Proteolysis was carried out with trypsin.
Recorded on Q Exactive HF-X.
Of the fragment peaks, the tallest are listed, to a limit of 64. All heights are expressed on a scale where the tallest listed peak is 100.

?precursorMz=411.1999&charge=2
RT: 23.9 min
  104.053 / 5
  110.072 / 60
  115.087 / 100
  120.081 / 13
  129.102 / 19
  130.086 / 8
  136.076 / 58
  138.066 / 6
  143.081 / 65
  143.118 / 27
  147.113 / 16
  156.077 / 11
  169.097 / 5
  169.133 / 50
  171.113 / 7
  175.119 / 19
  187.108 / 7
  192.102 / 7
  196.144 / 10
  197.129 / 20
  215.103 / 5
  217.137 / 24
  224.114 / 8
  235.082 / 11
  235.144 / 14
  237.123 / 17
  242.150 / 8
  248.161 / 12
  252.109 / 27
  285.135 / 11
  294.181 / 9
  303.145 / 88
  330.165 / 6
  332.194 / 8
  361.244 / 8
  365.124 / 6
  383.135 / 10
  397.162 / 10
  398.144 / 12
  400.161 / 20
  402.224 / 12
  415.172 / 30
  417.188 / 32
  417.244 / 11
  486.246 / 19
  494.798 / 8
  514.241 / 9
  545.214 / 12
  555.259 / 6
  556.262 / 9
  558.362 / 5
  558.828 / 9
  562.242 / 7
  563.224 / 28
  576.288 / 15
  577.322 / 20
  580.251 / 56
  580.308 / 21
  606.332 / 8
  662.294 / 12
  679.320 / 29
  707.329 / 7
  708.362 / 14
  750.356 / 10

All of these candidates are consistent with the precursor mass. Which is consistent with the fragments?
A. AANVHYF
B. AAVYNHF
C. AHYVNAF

Option B, AAVYNHF. Matched b and y ion counts: 3 for A, 7 for B and 2 for C.

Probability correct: 0.99
Fragment assignments: 110.072 immonium H | 115.087 a2+ | 120.081 immonium F | 136.076 immonium Y | 143.081 b2+ | 143.118 internal AV-CO | 171.113 internal AV | 224.114 internal NH-CO | 242.150 b3+ | 252.109 internal NH | 285.135 y2-H2O+ | 303.145 y2+ | 400.161 y3-NH3+ | 415.172 internal YNH | 417.188 y3+ | 514.241 internal VYNH | 562.242 y4-H2O+ | 563.224 y4-NH3+ | 580.251 y4+ | 662.294 y5-NH3+ | 679.320 y5+ | 750.356 y6+